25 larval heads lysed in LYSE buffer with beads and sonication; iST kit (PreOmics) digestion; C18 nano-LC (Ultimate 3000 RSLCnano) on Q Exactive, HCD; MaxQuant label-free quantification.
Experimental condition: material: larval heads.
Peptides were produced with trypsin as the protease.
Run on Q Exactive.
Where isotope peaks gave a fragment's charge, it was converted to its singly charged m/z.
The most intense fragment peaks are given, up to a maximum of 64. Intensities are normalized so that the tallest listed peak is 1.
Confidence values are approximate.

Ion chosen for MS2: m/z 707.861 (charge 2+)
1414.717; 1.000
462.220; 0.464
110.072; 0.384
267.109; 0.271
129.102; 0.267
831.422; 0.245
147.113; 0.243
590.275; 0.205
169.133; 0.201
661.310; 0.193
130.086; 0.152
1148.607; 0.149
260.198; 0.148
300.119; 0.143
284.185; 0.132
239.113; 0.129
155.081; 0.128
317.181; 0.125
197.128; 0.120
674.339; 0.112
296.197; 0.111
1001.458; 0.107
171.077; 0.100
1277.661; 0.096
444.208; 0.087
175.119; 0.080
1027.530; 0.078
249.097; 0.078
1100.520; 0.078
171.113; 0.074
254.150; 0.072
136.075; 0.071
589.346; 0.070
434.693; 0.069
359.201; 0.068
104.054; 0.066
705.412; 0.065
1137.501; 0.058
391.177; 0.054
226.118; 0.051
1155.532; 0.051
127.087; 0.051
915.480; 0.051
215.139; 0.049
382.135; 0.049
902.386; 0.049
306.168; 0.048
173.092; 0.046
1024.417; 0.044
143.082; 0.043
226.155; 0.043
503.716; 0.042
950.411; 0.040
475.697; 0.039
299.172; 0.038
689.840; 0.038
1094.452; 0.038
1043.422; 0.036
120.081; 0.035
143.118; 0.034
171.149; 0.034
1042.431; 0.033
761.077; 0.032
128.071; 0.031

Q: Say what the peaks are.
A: 147.113 y1, 260.198 y2, 705.412 y7, 1148.607 y11, 1277.661 y12, 267.109 b2, 382.135 b3, 391.177 b7²⁺, 434.693 b8²⁺, 1042.431 b10, 1155.532 b11, 129.102 y1-H2O, 130.086 y1-NH3, 249.097 b2-H2O, 1024.417 b10-H2O, 1137.501 b11-H2O, 239.113 a2, 1414.717 precursor, 299.172 internal NLA, 444.208 internal DTNL, 110.072 Imm-H

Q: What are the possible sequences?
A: HEDTNLASSSIIK (0.99)

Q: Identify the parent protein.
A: S-arrestin (saga, Q6NUV2), residues 296 to 308.